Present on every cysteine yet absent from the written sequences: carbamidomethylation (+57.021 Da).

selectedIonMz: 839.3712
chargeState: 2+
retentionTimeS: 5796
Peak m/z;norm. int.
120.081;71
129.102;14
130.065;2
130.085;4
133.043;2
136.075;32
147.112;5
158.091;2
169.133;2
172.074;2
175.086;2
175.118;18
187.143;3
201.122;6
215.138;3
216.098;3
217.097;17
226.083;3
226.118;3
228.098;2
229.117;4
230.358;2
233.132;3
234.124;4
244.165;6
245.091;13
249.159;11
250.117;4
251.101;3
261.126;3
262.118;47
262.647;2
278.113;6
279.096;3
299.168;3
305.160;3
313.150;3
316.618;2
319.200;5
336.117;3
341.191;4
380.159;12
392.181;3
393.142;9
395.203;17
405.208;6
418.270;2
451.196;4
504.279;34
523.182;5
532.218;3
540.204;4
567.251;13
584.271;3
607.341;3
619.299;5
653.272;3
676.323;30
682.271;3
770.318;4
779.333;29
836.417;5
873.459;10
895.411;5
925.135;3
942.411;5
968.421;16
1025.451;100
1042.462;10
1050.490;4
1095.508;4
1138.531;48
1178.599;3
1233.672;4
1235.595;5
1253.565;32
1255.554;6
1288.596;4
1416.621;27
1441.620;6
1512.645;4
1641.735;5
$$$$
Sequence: FNYDLGEYGDVTER, confident, 99%
Monoisotopic mass: 1676.7318 Da
Precursor error: -2.4 ppm
Intensity explained: 65%
Cleavages seen: 10 of 13
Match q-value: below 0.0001
From protein: Polypeptide N-acetylgalactosaminyltransferase (MEDL_27625, A0A8S3RZH6)
Residues: 811-824
Organism: Mytilus edulis
Observed mass: 1676.728 Da
Residues whose order the peaks leave open: F1-N2, E7-Y8, T12-E13
Identified fragments:
1025.451 → y9
120.081 → imm F
1138.531 → y10
262.118 → b2
504.279 → y4
136.075 → imm Y
1253.565 → y11
676.323 → y6
1416.621 → y12
175.118 → y1
968.421 → y8
245.091 → b2-17
393.142 → int. NYD
278.113 → int. NY
201.122 → int. VT
405.208 → y3
523.182 → b4-17
619.299 → y5
250.117 → int. NY-28
1512.645 → y13-18
234.124 → a2
229.117 → int. DL
540.204 → b4
279.096 → int. YD
392.181 → int. YDL
336.117 → int. YGD
251.101 → int. YD-28
158.091 → y1-17

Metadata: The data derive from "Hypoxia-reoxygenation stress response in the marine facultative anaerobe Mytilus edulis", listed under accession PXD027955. Source species: Mytilus edulis. Sample details: material: digestive gland mitochondria; extract: phosphoprotein enrichment; treatment: hypoxia-reoxygenation (10 min anoxia, 15 min reoxygenation). The proteins had been digested by trypsin. Data were collected on Q Exactive.